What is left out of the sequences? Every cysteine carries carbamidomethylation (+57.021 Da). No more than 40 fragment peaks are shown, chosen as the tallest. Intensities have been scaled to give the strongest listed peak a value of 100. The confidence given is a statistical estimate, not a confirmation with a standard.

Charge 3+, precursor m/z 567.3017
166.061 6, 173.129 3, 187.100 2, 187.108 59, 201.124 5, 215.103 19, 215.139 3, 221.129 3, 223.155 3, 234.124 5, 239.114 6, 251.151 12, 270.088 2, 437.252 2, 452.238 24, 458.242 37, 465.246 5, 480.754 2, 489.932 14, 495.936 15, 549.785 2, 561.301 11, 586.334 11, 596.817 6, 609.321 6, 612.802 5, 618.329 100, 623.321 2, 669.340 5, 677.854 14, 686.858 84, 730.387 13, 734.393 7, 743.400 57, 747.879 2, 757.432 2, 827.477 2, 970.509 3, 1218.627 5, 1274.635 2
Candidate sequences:
#1 DVLHTFTRGSPGRSIG | strong
Calculated mass: 1698.8802 Da
Bonds covered: 5 of 15
Taxon: Mus musculus
Interpreted peaks: 586.33 -> y6; 730.39 -> y8; 618.33 -> y12^2+; 686.86 -> y13^2+; 458.24 -> y13^3+; 743.40 -> y14^2+; 495.94 -> y14^3+; 215.10 -> b2; 465.25 -> b4; 970.51 -> b8; 1218.63 -> y12-NH3; 609.32 -> y12-H2O^2+; 677.85 -> y13-H2O^2+; 734.39 -> y14-H2O^2+; 747.88 -> b14-NH3^2+; 187.11 -> a2; 437.25 -> a4; 561.30 -> precursor-H2O^3+; 173.13 -> int(SI-CO); 201.12 -> int(SI); 223.16 -> int(LH-CO); 239.11 -> int(HT); 251.15 -> int(LH)

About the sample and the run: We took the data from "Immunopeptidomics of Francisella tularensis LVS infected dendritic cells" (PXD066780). Enzyme field: none; sample not digested. Source instrument: Q Exactive.